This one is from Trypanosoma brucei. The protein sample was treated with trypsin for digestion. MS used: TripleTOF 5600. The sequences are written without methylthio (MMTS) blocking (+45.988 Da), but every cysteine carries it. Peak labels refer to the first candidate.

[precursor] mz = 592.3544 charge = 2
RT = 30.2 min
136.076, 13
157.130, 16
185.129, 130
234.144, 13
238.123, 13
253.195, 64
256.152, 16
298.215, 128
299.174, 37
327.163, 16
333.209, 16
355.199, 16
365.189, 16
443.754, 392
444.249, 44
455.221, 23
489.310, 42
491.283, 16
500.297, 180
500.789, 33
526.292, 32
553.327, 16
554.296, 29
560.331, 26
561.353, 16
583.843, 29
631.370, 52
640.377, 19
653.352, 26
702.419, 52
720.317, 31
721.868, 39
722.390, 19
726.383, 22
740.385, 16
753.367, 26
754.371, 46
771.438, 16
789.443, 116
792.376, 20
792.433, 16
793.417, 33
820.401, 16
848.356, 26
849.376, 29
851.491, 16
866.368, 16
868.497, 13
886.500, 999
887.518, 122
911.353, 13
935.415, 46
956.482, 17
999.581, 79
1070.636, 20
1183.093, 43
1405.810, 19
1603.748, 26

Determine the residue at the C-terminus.
Lysine (K)

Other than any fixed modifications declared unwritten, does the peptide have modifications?
Negative.

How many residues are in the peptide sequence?
Residue count: 13.

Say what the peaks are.
886.50: y10, 443.75: y10^2, 500.30: y11^2, 185.13: b2, 298.22: b3, 887.52: y10 13C, 789.44: y9, 999.58: y11, 631.37: y7, 702.42: y8, 444.25: y10^2 13C, 489.31: y5, 299.17: int AAGV, 583.84: prec-17^2, 560.33: y6, 455.22: int PSAAAG, 1070.64: y12, 333.21: y3, 157.13: a2, 327.16: int PSAA, 491.28: y11-18^2, 553.33: b6, 771.44: y9-18, 851.49: b10, 234.14: y2, 868.50: y10-18

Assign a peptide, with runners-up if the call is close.
LALPSAAAGVVSK [99%]